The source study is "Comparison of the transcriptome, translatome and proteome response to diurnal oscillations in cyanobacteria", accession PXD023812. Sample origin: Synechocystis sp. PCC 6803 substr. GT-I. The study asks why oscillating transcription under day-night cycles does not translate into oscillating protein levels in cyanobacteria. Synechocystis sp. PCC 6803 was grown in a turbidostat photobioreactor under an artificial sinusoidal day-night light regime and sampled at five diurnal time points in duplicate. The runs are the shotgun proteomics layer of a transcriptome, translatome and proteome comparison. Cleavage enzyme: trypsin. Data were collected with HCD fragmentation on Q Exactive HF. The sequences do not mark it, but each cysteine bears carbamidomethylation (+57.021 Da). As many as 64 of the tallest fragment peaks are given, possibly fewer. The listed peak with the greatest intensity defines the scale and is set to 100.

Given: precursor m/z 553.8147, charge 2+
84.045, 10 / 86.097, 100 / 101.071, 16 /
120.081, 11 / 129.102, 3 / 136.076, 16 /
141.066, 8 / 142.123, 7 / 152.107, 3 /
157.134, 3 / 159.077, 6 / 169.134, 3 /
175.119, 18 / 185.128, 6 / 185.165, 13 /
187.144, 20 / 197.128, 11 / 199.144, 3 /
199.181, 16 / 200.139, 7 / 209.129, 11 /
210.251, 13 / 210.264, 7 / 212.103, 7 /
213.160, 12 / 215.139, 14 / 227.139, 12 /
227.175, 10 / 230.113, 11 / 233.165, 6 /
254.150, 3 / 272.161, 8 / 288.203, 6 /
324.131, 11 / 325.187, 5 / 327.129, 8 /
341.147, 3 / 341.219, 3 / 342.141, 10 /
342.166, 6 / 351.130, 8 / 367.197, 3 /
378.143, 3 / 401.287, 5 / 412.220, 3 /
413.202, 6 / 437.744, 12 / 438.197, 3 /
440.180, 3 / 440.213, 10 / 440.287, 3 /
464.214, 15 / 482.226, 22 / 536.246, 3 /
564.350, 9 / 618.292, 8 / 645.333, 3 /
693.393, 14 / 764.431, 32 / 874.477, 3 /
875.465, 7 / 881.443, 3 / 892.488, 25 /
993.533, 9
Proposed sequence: LTQAEYLLR (99%)
Mods: none
Elemental formula: C50H83N13O15
Precursor mass error: +1.5 ppm
Share of listed intensity explained: 57%
Bonds covered: 8 of 8
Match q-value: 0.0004
Protein's organism: Synechocystis sp.
Neutral mass: 1105.615 Da
What each peak is:
84.045, 10 [immonium E-H2O] / 86.097, 100 [immonium L/I] / 101.071, 16 [immonium Q] /
120.081, 11 [unassigned] / 129.102, 3 [unassigned] / 136.076, 16 [immonium Y] /
141.066, 8 [unassigned] / 142.123, 7 [unassigned] / 152.107, 3 [unassigned] /
157.134, 3 [unassigned] / 159.077, 6 [unassigned] / 169.134, 3 [unassigned] /
175.119, 18 [y1] / 185.128, 6 [unassigned] / 185.165, 13 [unassigned] /
187.144, 20 [a2] / 197.128, 11 [b2-H2O] / 199.144, 3 [unassigned] /
199.181, 16 [int(LL-CO)] / 200.139, 7 [unassigned] / 209.129, 11 [unassigned] /
210.251, 13 [unassigned] / 210.264, 7 [unassigned] / 212.103, 7 [int(TQ-H2O)] /
213.160, 12 [unassigned] / 215.139, 14 [b2] / 227.139, 12 [unassigned] /
227.175, 10 [int(LL)] / 230.113, 11 [int(TQ)] / 233.165, 6 [unassigned] /
254.150, 3 [unassigned] / 272.161, 8 [unassigned] / 288.203, 6 [y2] /
324.131, 11 [unassigned] / 325.187, 5 [b3-H2O] / 327.129, 8 [unassigned] /
341.147, 3 [unassigned] / 341.219, 3 [unassigned] / 342.141, 10 [unassigned] /
342.166, 6 [unassigned] / 351.130, 8 [unassigned] / 367.197, 3 [unassigned] /
378.143, 3 [unassigned] / 401.287, 5 [y3] / 412.220, 3 [unassigned] /
413.202, 6 [unassigned] / 437.744, 12 [y7-H2O²⁺] / 438.197, 3 [unassigned] /
440.180, 3 [unassigned] / 440.213, 10 [unassigned] / 440.287, 3 [unassigned] /
464.214, 15 [unassigned] / 482.226, 22 [unassigned] / 536.246, 3 [unassigned] /
564.350, 9 [y4] / 618.292, 8 [unassigned] / 645.333, 3 [unassigned] /
693.393, 14 [y5] / 764.431, 32 [y6] / 874.477, 3 [y7-H2O] /
875.465, 7 [y7-NH3] / 881.443, 3 [unassigned] / 892.488, 25 [y7] /
993.533, 9 [y8]